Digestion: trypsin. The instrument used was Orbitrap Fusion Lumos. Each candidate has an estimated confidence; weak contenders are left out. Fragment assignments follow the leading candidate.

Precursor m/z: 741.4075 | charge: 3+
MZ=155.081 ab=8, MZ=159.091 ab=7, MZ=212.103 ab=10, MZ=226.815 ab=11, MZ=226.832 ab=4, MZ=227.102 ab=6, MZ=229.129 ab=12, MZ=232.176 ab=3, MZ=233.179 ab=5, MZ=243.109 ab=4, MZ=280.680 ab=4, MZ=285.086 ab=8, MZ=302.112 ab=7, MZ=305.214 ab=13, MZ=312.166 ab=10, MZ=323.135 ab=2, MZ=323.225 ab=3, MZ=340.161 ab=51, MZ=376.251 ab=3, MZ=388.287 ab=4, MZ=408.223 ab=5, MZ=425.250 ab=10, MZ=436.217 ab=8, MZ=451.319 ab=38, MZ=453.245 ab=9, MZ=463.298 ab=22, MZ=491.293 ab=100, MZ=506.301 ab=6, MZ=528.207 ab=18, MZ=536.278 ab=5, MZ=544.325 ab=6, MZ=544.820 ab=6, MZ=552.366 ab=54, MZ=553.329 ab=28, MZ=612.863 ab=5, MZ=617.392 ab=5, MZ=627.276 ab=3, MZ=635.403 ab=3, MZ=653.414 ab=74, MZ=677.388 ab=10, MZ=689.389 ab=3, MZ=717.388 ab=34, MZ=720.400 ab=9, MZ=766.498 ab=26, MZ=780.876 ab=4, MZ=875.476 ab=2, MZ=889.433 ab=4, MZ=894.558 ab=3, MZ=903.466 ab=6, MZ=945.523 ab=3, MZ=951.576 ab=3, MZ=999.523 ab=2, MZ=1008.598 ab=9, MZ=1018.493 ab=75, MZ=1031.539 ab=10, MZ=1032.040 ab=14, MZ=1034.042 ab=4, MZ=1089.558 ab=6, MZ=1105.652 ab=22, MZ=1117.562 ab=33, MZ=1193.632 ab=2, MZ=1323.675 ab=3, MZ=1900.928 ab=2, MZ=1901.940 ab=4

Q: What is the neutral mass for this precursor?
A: First m/z − 1.00728, then × 3: 2221.201 Da.

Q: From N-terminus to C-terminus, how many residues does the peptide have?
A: Length: 14 residues.

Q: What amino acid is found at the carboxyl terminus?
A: Lysine [K].

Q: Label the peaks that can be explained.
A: 491.293 b1, 1018.493 b5, 653.414 y3, 552.366 y2, 340.161 internal-PGGQ, 451.319 y1, 717.388 b3, 1117.562 b6, 553.329 y8++, 766.498 y4, 1105.652 y8, 463.298 a1, 528.207 internal-PEWD, 305.214 cleaved tag, 212.103 internal-PGG, 453.245 internal-PGGQL, 1008.598 y7, 155.081 internal-PG, 159.091 Imm-W, 302.112 internal-WD, 544.820 y8-NH3++, 544.325 y8-H2O++, 227.102 internal-PE, 903.466 b4, 243.109 internal-GGQ, 689.389 a3, 951.576 y6, 627.276 internal-PEWDV, 894.558 y5, 635.403 y3-H2O, 875.476 a4

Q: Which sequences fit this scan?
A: (+304.21)-WPEWDVPGGQLTTK(+304.21)
Confidence: firm, 99%

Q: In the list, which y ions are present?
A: y1, y2, y3, y4, y5, y6, y7 and y8.